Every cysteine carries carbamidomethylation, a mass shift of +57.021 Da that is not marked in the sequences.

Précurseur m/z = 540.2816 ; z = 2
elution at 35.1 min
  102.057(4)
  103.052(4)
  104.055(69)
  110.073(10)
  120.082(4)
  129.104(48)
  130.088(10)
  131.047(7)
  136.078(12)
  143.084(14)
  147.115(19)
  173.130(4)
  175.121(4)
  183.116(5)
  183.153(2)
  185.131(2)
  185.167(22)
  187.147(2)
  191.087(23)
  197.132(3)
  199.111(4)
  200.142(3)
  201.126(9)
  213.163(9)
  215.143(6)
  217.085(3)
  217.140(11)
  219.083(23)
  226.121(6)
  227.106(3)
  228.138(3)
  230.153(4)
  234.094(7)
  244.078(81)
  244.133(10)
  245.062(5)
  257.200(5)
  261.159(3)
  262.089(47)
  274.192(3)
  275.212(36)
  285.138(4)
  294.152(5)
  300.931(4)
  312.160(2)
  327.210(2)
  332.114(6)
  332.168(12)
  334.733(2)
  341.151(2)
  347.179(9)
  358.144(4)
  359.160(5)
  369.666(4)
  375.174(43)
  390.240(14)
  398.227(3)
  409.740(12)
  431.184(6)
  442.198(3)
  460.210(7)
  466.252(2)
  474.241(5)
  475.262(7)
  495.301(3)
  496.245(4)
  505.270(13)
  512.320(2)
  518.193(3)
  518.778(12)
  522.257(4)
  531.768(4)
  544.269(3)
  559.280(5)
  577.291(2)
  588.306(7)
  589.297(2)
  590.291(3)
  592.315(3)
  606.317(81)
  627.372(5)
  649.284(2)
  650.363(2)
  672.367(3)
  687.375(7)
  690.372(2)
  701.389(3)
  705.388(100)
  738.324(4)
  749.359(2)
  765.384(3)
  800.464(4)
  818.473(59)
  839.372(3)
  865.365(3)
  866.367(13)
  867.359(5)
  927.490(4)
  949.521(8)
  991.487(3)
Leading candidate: [Carbamyl]-SMLVTDDKK (0.90)
Modifications: carbamylation on the N-terminus
Theoretical neutral mass: 1078.5329 Da
Error: +14.6 ppm
Share of listed intensity explained: 72%
Protein: Large ribosomal subunit protein uL23 (rplW, A0A2R7ZU71)
Location: 16-24
Stretches of unproven order: none
Identified fragments:
- a1, 103.052
- immonium M, 104.055
- y1-H2O, 129.104
- y1-NH3, 130.088
- b1, 131.047
- y1, 147.115
- int(VT-CO), 173.130
- int(VT-H2O), 183.116
- int(LV-CO), 185.167
- int(VT), 201.126
- int(LV), 213.163
- int(TD), 217.085
- a2, 234.094
- b2-H2O, 244.078
- y4-H2O^2, 244.133
- y2-H2O, 257.200
- b2, 262.089
- y2, 275.212
- int(TDD), 332.114
- a3, 347.179
- int(DDK), 359.160
- b3, 375.174
- y3, 390.240
- y7^2, 409.740
- int(VTDD), 431.184
- int(TDDK), 460.210
- y8-H2O^2, 466.252
- b4, 474.241
- y8^2, 475.262
- y4, 505.270
- p-NH3^2, 531.768
- y5-H2O, 588.306
- y5-NH3, 589.297
- y5, 606.317
- y6-H2O, 687.375
- y6, 705.388
- y7-H2O, 800.464
- y7, 818.473
- y8, 949.521

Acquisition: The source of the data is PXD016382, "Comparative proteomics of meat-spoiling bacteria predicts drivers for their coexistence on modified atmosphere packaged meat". Recorded for this sample: material: bacterial cells; medium: meat simulation medium; time: exponential growth phase. The protease here was trypsin. These are HCD spectra acquired on Q Exactive HF-X.